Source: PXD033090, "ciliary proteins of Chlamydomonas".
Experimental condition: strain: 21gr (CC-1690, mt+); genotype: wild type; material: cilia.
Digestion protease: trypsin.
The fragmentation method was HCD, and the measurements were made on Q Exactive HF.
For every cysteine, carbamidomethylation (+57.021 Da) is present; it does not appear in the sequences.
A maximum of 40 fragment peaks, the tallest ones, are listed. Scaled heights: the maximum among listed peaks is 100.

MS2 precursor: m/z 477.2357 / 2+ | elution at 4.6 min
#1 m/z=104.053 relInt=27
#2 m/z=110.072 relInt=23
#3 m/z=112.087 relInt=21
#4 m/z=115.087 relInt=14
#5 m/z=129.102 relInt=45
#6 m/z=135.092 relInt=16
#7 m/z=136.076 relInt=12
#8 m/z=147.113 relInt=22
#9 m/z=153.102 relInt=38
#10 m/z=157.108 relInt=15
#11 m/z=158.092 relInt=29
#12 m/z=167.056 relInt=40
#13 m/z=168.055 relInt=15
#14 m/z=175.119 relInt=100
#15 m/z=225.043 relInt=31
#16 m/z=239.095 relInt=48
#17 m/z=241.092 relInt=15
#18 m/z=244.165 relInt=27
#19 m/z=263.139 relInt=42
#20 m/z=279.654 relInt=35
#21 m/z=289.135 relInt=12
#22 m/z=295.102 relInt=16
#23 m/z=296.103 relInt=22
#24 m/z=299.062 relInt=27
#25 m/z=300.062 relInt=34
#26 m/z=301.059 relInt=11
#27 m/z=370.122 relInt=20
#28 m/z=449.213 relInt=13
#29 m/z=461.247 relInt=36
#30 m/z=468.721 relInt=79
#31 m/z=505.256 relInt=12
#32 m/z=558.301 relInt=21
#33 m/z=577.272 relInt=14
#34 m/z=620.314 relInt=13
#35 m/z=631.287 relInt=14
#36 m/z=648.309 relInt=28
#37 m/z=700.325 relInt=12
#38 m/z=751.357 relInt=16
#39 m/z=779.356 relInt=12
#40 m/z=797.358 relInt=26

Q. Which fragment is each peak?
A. 175.119 y1 | 468.721 prec-NH3++ | 158.092 y1-NH3 | 648.309 b5 | 104.053 immonium M | 797.358 y6 | 112.087 immonium R-NH3 | 751.357 a6 | 157.108 y1-H2O | 577.272 b4 | 631.287 b5-NH3 | 620.314 a5 | 449.213 b3 | 505.256 y4 | 136.076 immonium Y | 779.356 b6

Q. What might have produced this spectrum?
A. {"RYEQAMR": "secure, 99%"}

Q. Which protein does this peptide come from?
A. Dynein heavy chain (CHLRE_01g021950v5, A0A2K3E6A9), residues 5016 to 5022.

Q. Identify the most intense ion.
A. m/z 175.119 = y1; the last residue (R), charge 1+.